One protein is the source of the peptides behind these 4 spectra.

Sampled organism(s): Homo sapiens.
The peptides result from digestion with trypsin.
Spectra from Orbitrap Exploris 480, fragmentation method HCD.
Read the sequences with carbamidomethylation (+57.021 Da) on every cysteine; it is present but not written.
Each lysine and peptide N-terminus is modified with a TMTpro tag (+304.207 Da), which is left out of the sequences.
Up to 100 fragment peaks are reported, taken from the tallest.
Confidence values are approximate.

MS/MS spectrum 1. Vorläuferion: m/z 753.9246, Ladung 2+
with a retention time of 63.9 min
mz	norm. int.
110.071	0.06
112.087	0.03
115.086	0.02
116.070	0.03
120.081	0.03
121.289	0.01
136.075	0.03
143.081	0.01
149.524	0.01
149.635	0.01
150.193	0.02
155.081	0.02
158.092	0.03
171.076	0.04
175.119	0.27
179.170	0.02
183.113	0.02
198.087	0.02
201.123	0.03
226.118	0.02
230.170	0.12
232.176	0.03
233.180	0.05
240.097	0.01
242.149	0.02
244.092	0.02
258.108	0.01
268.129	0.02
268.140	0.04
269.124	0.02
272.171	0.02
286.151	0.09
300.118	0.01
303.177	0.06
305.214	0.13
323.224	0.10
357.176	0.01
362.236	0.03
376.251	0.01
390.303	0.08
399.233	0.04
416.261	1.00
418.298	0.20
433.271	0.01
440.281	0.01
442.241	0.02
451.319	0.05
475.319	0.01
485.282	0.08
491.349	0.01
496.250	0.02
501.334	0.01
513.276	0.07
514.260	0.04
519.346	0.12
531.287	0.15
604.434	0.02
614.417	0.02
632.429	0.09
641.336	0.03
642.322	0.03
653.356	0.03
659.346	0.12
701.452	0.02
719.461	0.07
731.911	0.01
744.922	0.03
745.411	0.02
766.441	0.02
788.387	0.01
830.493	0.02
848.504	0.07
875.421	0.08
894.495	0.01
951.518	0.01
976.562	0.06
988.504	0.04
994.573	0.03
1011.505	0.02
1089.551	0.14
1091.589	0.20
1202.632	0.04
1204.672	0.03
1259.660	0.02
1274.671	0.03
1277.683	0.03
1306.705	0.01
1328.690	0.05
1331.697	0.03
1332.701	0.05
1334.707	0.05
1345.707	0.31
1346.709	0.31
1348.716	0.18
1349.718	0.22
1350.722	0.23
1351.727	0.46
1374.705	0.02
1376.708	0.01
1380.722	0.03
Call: LTISEQN[Deamidated]IQR, probability 0.99
Peak identities:
175.12 y1
303.18 y2
416.26 y3
531.29 y4
659.35 y5
788.39 y6
875.42 y7
988.50 y8
1089.55 y9
418.30 b1
519.35 b2
632.43 b3
719.46 b4
848.50 b5
976.56 b6
1091.59 b7
1204.67 b8
158.09 y1-NH3
286.15 y2-NH3
399.23 y3-NH3
513.28 y4-H2O
514.26 y4-NH3
642.32 y5-NH3
501.33 b2-H2O
614.42 b3-H2O
701.45 b4-H2O
830.49 b5-H2O
390.30 a1
491.35 a2
604.43 a3
744.92 prec-H2O²⁺
745.41 prec-NH3²⁺
183.11 int IS-H2O
201.12 int IS
240.10 int EQ-H2O
242.15 int IQ
244.09 int QN[Deamidated]
258.11 int EQ
357.18 int QN[Deamidated]I
112.09 immonium R-NH3
305.21 intact tag

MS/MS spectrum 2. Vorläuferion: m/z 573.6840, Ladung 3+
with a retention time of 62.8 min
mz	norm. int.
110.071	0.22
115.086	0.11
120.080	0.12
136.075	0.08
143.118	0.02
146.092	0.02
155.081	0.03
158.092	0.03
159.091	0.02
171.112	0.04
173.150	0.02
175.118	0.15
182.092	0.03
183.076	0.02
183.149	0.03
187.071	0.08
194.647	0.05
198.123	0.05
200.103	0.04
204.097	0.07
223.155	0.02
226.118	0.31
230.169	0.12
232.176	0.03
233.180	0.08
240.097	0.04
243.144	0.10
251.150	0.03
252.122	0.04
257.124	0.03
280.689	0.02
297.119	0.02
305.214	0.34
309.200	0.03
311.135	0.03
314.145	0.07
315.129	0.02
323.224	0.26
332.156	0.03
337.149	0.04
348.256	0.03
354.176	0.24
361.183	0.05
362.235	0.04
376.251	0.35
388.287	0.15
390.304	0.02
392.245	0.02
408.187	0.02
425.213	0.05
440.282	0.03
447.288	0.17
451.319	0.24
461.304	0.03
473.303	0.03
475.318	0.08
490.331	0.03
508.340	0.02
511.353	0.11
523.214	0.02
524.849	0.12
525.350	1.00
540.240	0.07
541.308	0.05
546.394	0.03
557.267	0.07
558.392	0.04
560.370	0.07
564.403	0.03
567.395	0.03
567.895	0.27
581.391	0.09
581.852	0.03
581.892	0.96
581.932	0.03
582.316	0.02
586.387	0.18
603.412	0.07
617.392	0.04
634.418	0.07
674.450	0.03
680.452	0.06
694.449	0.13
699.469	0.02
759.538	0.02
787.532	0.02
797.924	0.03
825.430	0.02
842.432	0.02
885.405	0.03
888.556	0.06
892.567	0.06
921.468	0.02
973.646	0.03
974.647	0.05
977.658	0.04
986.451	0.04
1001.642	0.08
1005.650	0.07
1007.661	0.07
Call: AALGKLPQQAN, probability 0.99
Peak identities:
204.10 y2
332.16 y3
557.27 y5
376.25 b1
447.29 b2
560.37 b3
617.39 b4
525.35 b5²⁺
581.89 b6²⁺
694.45 b8²⁺
187.07 y2-NH3
314.15 y3-H2O
315.13 y3-NH3
540.24 y5-NH3
348.26 a1
354.18 int PQQ
425.21 int PQQA
603.41 int LGK
674.45 int ALGK
305.21 intact tag

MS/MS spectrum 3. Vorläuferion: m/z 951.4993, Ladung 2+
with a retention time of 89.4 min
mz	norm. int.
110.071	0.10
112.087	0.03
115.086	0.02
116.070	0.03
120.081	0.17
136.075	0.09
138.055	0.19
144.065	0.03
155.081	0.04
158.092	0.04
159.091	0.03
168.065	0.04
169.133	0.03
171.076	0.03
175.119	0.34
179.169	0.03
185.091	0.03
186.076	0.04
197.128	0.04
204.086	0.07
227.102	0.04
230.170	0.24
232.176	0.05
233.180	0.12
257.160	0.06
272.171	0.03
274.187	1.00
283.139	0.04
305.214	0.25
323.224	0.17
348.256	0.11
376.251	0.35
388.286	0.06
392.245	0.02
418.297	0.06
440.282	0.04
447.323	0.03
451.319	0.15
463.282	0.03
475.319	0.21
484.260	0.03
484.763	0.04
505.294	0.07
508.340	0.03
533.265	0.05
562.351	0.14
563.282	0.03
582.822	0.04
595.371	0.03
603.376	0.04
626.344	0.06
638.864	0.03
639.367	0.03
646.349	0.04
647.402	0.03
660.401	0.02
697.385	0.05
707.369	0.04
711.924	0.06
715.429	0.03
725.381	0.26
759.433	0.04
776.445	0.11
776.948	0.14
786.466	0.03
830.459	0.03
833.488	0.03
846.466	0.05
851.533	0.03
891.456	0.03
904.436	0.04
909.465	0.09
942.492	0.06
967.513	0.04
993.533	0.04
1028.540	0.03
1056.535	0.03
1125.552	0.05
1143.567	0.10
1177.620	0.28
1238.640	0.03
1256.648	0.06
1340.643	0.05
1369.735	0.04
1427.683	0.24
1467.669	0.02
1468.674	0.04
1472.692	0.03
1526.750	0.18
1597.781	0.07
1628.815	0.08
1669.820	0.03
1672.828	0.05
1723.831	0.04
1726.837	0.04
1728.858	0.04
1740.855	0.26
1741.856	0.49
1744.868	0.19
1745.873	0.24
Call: AVSM[Dioxidation]PSFSILGSDVR, probability 0.90
Peak identities:
175.12 y1
274.19 y2
533.27 y5
646.35 y6
759.43 y7
846.47 y8
993.53 y9
1177.62 y11
1340.64 y12
1427.68 y13
1526.75 y14
376.25 b1
475.32 b2
562.35 b3
725.38 b4
909.47 b6
1056.54 b7
1143.57 b8
1256.65 b9
1369.74 b10
1628.82 b13
158.09 y1-NH3
257.16 y2-NH3
707.37 b4-H2O
891.46 b6-H2O
1125.55 b8-H2O
1238.64 b9-H2O
348.26 a1
447.32 a2
697.39 a4
1028.54 a7
942.49 prec-H2O²⁺
185.09 int PS
112.09 immonium R-NH3
120.08 immonium F
305.21 intact tag

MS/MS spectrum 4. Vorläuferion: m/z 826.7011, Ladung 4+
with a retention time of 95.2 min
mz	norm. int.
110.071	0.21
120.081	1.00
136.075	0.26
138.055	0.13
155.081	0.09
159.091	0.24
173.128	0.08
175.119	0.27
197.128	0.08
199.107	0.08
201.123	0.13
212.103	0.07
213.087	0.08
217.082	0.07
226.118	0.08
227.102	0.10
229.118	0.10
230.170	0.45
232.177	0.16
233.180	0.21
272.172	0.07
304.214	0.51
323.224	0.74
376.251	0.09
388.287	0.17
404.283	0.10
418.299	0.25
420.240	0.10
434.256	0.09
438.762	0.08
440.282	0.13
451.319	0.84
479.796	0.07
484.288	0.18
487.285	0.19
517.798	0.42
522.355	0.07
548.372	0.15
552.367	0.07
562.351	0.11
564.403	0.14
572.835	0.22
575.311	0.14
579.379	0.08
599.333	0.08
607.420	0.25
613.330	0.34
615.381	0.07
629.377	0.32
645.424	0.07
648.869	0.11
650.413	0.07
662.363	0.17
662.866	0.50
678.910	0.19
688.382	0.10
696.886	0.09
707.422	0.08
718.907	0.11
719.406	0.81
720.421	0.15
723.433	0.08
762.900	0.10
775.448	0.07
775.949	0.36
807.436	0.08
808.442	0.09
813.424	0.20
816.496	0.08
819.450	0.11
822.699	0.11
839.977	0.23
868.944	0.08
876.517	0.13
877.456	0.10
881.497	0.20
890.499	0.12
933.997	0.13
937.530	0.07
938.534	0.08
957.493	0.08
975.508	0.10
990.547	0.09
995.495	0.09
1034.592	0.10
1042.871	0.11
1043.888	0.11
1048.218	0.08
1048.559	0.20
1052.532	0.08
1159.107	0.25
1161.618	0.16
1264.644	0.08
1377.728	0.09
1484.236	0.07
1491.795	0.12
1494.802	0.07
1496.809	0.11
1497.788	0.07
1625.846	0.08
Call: DKDQ[Deamidated]EVLLQTFLDDASPGDKR, probability 0.95
Peak identities:
175.12 y1
607.42 y2
304.21 y2²⁺
876.52 y5
438.76 y5²⁺
1034.59 y7
517.80 y7²⁺
575.31 y8²⁺
1264.64 y9
1377.73 y10
762.90 y11²⁺
1625.85 y12
813.42 y12²⁺
877.46 y13²⁺
934.00 y14²⁺
420.24 b1
484.29 b3²⁺
613.33 b5²⁺
662.87 b6²⁺
719.41 b7²⁺
775.95 b8²⁺
839.98 b9²⁺
890.50 b10²⁺
1043.89 b20³⁺
868.94 y13-NH3²⁺
881.50 b10-H2O²⁺
120.08 immonium F

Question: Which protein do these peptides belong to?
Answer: Apolipoprotein B-100 (APOB, P04114).